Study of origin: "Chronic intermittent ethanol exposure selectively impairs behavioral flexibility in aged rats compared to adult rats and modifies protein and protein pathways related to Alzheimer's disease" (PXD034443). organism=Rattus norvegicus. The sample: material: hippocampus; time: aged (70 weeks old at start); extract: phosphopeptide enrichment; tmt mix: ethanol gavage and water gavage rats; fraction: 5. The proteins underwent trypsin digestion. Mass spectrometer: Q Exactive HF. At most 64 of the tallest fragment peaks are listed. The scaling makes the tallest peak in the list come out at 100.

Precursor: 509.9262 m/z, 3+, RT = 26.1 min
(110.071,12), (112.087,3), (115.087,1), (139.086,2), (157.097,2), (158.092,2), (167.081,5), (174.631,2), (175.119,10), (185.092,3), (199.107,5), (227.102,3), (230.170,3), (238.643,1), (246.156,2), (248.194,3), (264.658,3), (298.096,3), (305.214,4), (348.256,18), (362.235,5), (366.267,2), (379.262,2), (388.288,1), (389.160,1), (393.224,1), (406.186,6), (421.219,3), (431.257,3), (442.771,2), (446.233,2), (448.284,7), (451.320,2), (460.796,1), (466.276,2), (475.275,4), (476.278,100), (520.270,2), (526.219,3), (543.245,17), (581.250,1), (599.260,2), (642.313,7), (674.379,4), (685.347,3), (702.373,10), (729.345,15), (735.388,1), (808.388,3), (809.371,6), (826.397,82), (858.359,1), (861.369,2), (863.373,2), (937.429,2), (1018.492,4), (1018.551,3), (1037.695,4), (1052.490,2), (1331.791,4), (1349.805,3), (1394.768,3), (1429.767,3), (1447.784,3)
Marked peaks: 110.071 [imm. H], 112.087 [imm. R-NH3], 157.097 [internal-PS-CO], 158.092 [y1-NH3], 167.081 [internal-PS-H2O], 175.119 [y1], 185.092 [internal-PS], 199.107 [internal-PE-CO], 227.102 [internal-PE], 246.156 [y2], 298.096 [internal-HC[+57.0215]], 305.214 [tag ion], 362.235 [b1], 389.160 [y3-NH3], 406.186 [y3], 421.219 [internal-PSVH], 448.284 [a2], 476.278 [b2], 526.219 [y4-NH3], 543.245 [y4], 581.250 [internal-PSVHC[+57.0215]], 642.313 [y5], 674.379 [a4], 685.347 [b4-NH3], 702.373 [b4], 729.345 [y6], 808.388 [y7-H2O], 809.371 [y7-NH3], 826.397 [y7], 937.429 [y8-H2O], 1052.490 [y9]
Top hit: [+304.2071]-GNPEPSVHC[+57.0215]AR 0.99
Modifications: a TMTpro tag on the N-terminus and carbamidomethylation on C9 | Formula: C57[13C]7H103N19[15N]2O20S | Calculated monoisotopic mass: 1526.7585 Da | Error: -1.1 ppm | Share of listed intensity explained: 78% | Bonds covered: 9 of 10 | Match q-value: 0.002 | Order taken from the database: P3-E4